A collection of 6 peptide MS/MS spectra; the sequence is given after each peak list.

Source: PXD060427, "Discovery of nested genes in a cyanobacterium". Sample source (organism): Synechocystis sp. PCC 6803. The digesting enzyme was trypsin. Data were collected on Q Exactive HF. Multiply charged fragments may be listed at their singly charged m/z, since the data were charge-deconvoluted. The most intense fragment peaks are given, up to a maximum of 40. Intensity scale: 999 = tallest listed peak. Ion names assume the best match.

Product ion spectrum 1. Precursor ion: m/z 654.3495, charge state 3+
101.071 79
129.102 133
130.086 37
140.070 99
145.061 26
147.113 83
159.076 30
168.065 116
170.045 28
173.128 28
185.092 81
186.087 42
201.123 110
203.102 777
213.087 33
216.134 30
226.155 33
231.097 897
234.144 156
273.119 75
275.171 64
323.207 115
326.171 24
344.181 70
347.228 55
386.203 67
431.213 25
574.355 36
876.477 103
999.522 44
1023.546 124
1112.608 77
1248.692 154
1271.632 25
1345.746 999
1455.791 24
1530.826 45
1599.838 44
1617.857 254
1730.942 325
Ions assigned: 147.113 y1 +K, 234.144 y2 +S, 347.228 y3 +L, 574.355 y6 +GGL, 876.477 y10, 1023.546 y11 +F, 1248.692 y13 +PK, 1345.746 y14 +P, 1530.826 y16 +GQ, 1617.857 y17 +S, 1730.942 y18 +L, 231.097 b2 +TE, 344.181 b3 +L, 431.213 b4 +S, 129.102 y1-H2O, 130.086 y1-NH3, 216.134 y2-H2O, 1455.791 y15-H2O, 1599.838 y17-H2O, 213.087 b2-H2O, 326.171 b3-H2O, 203.102 a2, 145.061 int. SG, 159.076 int. TG, 173.128 int. LS-CO, 186.087 int. GQ, 201.123 int. LS, 226.155 int. PK, 273.119 int. SGQ, 323.207 int. PPK, 386.203 int. LSGQ, 101.071 imm(Q)
Best match: TELSGQPPKFGGSTGGLLSK
Posterior probability: 0.99

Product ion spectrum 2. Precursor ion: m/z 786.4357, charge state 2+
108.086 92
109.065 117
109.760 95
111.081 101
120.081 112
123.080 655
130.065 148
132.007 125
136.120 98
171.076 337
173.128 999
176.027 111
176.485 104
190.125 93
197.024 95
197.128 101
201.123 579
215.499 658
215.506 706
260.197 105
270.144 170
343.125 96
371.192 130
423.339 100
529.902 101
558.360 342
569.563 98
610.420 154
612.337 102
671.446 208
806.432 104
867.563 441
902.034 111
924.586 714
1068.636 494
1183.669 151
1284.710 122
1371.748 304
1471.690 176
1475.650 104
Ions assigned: 260.197 y2 +LK, 558.360 y5 +AQV, 671.446 y6 +I, 867.563 y8 +PV, 924.586 y9 +G, 1068.636 y11 +GS, 1183.669 y12 +D, 1284.710 y13 +T, 1371.748 y14 +S, 201.123 b2 +SL, 270.144 b3-H2O, 371.192 b4-H2O, 173.128 a2, 197.128 int. PV
Best match: SLSTDGSGPVIAQVLK
Posterior probability: 0.99

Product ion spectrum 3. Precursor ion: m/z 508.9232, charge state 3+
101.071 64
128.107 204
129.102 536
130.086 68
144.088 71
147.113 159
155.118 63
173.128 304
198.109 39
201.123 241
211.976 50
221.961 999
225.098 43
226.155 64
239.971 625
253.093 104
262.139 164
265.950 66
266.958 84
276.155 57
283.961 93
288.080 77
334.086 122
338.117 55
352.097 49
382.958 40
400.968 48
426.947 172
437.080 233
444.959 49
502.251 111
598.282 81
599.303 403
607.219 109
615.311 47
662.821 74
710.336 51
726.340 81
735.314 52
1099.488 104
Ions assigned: 147.113 y1 +K, 276.155 y2 +E, 502.251 y4 +PE, 599.303 y5 +P, 1099.488 y10, 662.821 y12++ +PK, 201.123 b2 +VT, 129.102 y1-H2O, 130.086 y1-NH3, 710.336 y6-NH3, 173.128 a2, 598.282 int. PKGEAD, 101.071 imm(Q)
Best match: VTPKGEADQPPEEK
Posterior probability: 0.90

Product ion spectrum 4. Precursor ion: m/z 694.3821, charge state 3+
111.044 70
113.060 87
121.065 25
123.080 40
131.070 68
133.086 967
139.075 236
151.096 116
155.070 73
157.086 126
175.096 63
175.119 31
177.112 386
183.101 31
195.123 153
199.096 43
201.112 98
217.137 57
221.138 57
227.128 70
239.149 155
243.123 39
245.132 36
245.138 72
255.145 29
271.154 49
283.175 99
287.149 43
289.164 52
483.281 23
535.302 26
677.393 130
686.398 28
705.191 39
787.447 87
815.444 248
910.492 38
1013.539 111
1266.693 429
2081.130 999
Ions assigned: 175.119 y1 +R, 787.447 y7, 1013.539 y9 +PE, 1266.693 y11 +PR, 245.132 b2 +ML, 686.398 b6, 815.444 b7 +E, 255.145 y2-NH3, 910.492 y16-NH3++, 217.137 a2, 2081.130 precursor
Best match: MLATIREPRPELSPFAPR
Posterior probability: 0.90

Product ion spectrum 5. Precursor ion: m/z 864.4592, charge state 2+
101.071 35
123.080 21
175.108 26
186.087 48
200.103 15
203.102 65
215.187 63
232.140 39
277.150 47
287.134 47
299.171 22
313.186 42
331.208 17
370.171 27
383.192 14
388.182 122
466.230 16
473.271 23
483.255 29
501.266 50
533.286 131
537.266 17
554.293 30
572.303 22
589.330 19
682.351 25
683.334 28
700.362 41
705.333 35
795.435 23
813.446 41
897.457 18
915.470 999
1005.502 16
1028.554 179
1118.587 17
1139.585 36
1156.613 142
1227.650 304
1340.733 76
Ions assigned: 232.140 y2 +GR, 331.208 y3 +V, 533.286 y5 +AM, 705.333 y7 +GD, 915.470 y9 +PI, 1028.554 y10 +I, 1156.613 y11 +Q, 1227.650 y12 +A, 1340.733 y13 +I, 203.102 b2 +TT, 388.182 b4 +GQ, 501.266 b5 +I, 572.303 b6 +A, 700.362 b7 +Q, 813.446 b8 +I, 897.457 y9-H2O, 1139.585 y11-NH3, 370.171 b4-H2O, 483.255 b5-H2O, 554.293 b6-H2O, 682.351 b7-H2O, 683.334 b7-NH3, 795.435 b8-H2O, 175.108 a2, 473.271 a5, 186.087 int. GQ, 200.103 int. AQ, 287.134 int. TGQ, 299.171 int. GQI, 313.186 int. QIA, 383.192 int. PIGD, 101.071 imm(Q)
Best match: TTGQIAQIPIGDAMVGR
Posterior probability: 0.99

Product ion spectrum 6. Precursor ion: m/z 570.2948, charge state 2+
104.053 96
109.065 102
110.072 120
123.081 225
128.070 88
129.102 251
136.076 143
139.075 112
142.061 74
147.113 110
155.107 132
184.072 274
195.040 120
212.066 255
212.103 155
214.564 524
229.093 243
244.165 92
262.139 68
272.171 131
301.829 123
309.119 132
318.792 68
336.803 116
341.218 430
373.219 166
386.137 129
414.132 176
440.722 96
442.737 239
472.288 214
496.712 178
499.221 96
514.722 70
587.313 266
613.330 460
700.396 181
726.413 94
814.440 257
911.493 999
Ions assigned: 272.171 y2 +PR, 373.219 y3 +T, 472.288 y4 +V, 587.313 y5 +D, 700.396 y6 +L, 814.440 y7 +N, 911.493 y8 +P, 229.093 b2 +NN, 212.066 b2-NH3, 309.119 b3-NH3
Best match: NNPNLDVTPR
Posterior probability: 0.99